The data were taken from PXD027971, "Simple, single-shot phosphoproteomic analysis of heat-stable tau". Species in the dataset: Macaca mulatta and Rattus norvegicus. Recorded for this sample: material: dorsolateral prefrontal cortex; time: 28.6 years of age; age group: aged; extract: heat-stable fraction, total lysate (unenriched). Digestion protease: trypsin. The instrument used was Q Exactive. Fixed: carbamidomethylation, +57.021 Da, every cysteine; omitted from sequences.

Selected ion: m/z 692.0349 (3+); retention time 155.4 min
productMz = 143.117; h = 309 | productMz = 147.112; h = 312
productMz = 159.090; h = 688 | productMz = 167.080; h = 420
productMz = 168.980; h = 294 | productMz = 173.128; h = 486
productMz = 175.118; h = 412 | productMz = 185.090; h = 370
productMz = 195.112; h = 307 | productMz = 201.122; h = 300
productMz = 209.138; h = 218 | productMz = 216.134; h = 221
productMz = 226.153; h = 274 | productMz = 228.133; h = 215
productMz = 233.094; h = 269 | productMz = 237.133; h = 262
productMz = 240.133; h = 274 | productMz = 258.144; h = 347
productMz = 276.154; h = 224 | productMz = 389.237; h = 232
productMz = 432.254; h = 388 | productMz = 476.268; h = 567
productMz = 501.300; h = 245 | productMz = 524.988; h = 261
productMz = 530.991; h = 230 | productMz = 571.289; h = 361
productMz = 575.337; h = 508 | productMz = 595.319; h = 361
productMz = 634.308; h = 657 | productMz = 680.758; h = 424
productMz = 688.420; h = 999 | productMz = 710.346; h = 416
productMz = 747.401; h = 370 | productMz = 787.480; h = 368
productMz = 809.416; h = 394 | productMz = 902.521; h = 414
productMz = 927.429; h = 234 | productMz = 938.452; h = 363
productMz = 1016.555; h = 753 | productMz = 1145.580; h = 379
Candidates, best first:
* EMSKLNQNLNDVLVSLEK (0.99)
PTMs: none; Elemental formula: C88H152N24O31S; Calculated mass: 2073.0776 Da; Mass error: +2.5 ppm; Matched intensity: 37%; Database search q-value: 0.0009; Measured neutral mass: 2073.083 Da; Order not fixed by the main ion series: E1-L9
Peak labels:
- 147.112: y1
- 233.094: a2
- 258.144: y2-18
- 276.154: y2
- 389.237: y3
- 476.268: y4
- 571.289: b5-18
- 575.337: y5
- 688.420: y6
- 787.480: y7
- 902.521: y8
- 927.429: b8-18
- 1016.555: y9